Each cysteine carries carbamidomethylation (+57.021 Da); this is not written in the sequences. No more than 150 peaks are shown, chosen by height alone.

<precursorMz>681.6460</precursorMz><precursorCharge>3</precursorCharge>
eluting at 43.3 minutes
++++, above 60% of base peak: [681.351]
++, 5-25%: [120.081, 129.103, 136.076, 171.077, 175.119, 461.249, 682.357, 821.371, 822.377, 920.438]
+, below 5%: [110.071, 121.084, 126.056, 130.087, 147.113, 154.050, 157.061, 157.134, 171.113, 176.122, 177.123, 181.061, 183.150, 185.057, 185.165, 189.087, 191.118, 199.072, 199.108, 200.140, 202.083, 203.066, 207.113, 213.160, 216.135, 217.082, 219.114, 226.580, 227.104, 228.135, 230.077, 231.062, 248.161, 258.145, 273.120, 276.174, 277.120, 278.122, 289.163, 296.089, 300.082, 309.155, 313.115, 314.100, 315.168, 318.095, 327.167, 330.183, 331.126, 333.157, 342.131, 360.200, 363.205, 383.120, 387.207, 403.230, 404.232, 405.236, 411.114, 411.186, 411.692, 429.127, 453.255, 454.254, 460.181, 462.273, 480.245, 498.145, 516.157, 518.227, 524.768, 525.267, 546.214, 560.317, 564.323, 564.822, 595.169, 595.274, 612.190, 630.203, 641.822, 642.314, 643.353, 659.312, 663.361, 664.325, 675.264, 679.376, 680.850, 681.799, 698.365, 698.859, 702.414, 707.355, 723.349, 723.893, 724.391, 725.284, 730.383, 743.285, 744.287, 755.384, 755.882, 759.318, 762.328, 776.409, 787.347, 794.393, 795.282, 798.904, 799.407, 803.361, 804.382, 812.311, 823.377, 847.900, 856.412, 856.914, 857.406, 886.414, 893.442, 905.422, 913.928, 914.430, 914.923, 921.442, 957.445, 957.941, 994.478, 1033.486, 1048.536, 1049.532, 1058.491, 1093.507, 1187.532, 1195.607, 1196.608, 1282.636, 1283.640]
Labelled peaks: 147.113 [y1], 480.245 [y4], 595.274 [y5], 821.371 [y7], 411.186 [y7++], 920.438 [y8], 1048.536 [y9], 524.768 [y9++], 1195.607 [y10], 1282.636 [y11], 641.822 [y11++], 698.365 [y12++], 755.384 [y13++], 798.904 [y14++], 856.412 [y15++], 913.928 [y16++], 957.445 [y17++], 217.082 [b2], 129.103 [y1-H2O], 130.087 [y1-NH3], 258.145 [y2-H2O], 803.361 [y7-H2O], 847.900 [y15-NH3++], 905.422 [y16-NH3++], 199.072 [b2-H2O], 314.100 [b3-H2O], 429.127 [b4-H2O], 516.157 [b5-H2O], 630.203 [b6-H2O], 743.285 [b7-H2O], 189.087 [a2], 185.057 [internal-SD-H2O], 199.108 [internal-PE-CO], 200.140 [internal-NL-CO], 202.083 [internal-SN], 203.066 [internal-SD], 227.104 [internal-PE], 228.135 [internal-NL], 231.062 [internal-DD], 276.174 [internal-FK], 277.120 [internal-FE], 300.082 [internal-SDD-H2O], 315.168 [internal-SNL], 318.095 [internal-SDD], 342.131 [internal-PED], 363.205 [internal-SFK], 462.273 [internal-SFKV], 675.264 [internal-PEDGFE], 120.081 [imm F], 121.084 [imm F 13C], 411.692 [y7++ 13C], 525.267 [y9++ 13C], 744.287 [b7-H2O 13C], 755.882 [y13++ 13C], 799.407 [y14++ 13C], 822.377 [y7 13C], 823.377 [y7 13C2], 856.914 [y15++ 13C], 914.430 [y16++ 13C], 921.442 [y8 13C], 957.941 [y17++ 13C], 1049.532 [y9 13C], 1196.608 [y10 13C], 1283.640 [y11 13C]
Sequence: ESDDSNLSFKVPEDGFEK
Estimated probability: 99%
Monoisotopic mass: 2041.9116 Da | Precursor mass error: +2.2 ppm | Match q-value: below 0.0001 | Neutral mass: 2041.916 Da
Likely interfering peptide: DNTFVYM(+15.99)CGLK, charge 2, m/z 682.31; its peaks: 230.077 [b2], 331.126 [b3], 787.347 [y6], 886.414 [y7], 1033.486 [y8]

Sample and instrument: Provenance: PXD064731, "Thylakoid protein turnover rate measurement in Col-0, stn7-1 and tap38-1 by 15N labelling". Derived from Arabidopsis thaliana. The proteins underwent trypsin digestion. Instrument and fragmentation method: Orbitrap Exploris 240, HCD.